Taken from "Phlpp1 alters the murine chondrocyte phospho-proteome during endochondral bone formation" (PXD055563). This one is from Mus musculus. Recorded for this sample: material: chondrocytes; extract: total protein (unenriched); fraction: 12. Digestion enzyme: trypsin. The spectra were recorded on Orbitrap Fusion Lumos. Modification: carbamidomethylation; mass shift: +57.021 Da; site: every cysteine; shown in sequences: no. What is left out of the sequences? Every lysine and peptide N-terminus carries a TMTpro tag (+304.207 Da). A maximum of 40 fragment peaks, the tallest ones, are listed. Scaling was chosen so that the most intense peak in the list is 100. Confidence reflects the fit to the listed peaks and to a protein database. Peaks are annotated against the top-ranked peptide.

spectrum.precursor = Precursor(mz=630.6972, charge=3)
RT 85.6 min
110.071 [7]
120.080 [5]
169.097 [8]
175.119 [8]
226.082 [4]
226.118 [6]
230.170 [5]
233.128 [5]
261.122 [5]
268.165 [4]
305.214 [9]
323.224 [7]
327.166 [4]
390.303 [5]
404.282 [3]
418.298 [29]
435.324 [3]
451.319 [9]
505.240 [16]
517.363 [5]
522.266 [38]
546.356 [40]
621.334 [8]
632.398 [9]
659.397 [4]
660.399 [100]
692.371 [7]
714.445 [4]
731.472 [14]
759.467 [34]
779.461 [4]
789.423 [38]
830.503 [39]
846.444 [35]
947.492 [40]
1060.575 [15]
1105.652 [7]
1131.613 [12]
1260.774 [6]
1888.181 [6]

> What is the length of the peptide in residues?
Length: 15 residues.

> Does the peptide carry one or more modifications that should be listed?
No reportable modification.

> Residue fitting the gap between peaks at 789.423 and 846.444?
The step is 57.021; glycine (G) has residue mass 57.021 and matches it.

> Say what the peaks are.
169.097: int PA
175.119: y_1
226.118: int GPA
233.128: int PY-CO
261.122: int PY
268.165: int PAV
305.214: cleaved tag
327.166: int TGPA
390.303: a_1
418.298: b_1
505.240: y_4-NH3
522.266: y_4
546.356: b_2
621.334: y_5
632.398: a_3
660.399: b_3
692.371: y_6
731.472: a_4
759.467: b_4
789.423: y_7
830.503: b_5
846.444: y_8
947.492: y_9
1060.575: y_10
1131.613: y_11

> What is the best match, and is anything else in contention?
LQNVAITGPAVPYSR
Confidence: secure, 99%

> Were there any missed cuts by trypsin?
Zero.

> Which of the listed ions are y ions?
y1, y4, y5, y6, y7, y8, y9, y10 and y11.

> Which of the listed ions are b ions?
b1, b2, b3, b4 and b5.

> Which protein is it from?
E3 ubiquitin-protein ligase NEDD4 (Nedd4, P46935), residues 493 to 507.